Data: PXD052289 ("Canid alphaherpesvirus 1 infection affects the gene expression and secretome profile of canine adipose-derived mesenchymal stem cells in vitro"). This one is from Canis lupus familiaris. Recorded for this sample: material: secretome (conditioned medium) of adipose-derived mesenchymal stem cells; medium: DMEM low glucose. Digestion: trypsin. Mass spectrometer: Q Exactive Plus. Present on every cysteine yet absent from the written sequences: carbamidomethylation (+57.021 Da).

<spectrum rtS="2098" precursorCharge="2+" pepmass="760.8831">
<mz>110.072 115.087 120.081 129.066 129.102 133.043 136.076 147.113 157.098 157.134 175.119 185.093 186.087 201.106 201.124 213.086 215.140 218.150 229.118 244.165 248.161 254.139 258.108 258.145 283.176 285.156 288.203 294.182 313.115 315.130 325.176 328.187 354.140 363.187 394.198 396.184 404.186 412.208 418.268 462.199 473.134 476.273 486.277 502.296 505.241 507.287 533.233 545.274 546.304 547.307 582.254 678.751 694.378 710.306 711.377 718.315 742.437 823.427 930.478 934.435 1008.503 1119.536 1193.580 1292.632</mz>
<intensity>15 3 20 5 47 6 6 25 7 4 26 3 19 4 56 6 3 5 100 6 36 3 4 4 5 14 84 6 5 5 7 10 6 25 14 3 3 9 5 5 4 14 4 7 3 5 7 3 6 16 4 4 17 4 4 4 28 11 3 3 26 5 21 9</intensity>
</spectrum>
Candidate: VEVGQGQEFAIDTK (very high)
Explained intensity: 60%; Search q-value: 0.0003; Protein: Filamin B (FLNB, A0A8C0PEU4); Location: 956-969; Protein's organism: Canis lupus; Precursor neutral mass: 1519.752 Da
Assigned peaks: 120.081 imm(F) | 129.102 y1-H2O | 147.113 y1 | 157.098 internal-VG | 186.087 internal-GQ | 201.124 a2 | 229.118 b2 | 248.161 y2 | 258.108 internal-QE | 285.156 internal-VGQ | 315.130 internal-GQE | 328.187 b3 | 363.187 y3 | 412.208 y7++ | 462.199 internal-GQEF | 476.273 y4 | 547.307 y5 | 694.378 y6 | 823.427 y7 | 1008.503 y9 | 1119.536 y10-NH3 | 1193.580 y11 | 1292.632 y12